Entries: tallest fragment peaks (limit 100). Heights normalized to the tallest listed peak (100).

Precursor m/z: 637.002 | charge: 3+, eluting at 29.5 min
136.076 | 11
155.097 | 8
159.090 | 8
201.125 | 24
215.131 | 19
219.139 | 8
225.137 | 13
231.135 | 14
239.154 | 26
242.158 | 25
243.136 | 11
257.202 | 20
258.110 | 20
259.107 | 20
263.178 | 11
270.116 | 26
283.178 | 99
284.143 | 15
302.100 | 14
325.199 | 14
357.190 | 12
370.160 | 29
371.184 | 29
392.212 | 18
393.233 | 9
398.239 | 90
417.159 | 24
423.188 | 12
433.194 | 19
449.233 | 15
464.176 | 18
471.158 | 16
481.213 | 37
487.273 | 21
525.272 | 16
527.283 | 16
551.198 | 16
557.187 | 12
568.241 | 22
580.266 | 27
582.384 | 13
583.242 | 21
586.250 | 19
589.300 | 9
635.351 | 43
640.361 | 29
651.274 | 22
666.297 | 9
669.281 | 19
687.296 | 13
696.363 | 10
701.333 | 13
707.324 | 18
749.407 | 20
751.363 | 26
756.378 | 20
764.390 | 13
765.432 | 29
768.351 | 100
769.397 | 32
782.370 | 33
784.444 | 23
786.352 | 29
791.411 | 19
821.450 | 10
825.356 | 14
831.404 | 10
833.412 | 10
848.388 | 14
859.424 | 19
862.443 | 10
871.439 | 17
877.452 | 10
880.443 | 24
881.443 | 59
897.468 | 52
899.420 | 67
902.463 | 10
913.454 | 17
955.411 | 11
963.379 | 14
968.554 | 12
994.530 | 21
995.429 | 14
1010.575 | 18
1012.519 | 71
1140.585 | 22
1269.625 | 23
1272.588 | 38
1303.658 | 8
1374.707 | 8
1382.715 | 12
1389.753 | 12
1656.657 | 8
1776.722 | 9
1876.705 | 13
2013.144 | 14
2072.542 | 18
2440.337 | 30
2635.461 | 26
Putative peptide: LDNLALEQKDKSTTFSV
Confidence: 0.90
Chemical formula: C83H137N21O30
Theoretical neutral mass: 1907.9840 Da
Share of listed intensity explained: 15%
Protein match: Lipoxygenase homology domain-containing protein 1 (LOXHD1, Q8IVV2)
Location: 957-973
Protein's organism: Homo sapiens
Neutral mass: 1907.984 Da
Stretches of unproven order: L1-A5, K9-D10, K11-V17
Ion assignments: {"y9+": 1012.52, "y11+": 1269.63, "y12+": 1382.72, "b5+": 527.28, "b6+": 640.36, "b7+": 769.40, "b8+": 897.47, "b10+": 1140.59, "y9-H2O+": 994.53, "b8-NH3+": 880.44, "a2+": 201.13}

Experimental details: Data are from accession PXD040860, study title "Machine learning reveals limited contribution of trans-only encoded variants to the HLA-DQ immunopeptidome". Sampled organism(s): Homo sapiens. Conditions of this sample: run type: fraction series; strain: IHW09052; material: HLA-homozygous B lymphoblastoid cells; medium: RPMI with 15% fetal bovine serum and sodium pyruvate; extract: HLA-DQ-bound peptides (SPVL3 antibody affinity eluate); fraction: RP-HPLC fraction 23. Was there a digestion step? No, the peptides were measured without protease treatment. The mass spectrometer used for acquisition was TripleTOF 5600.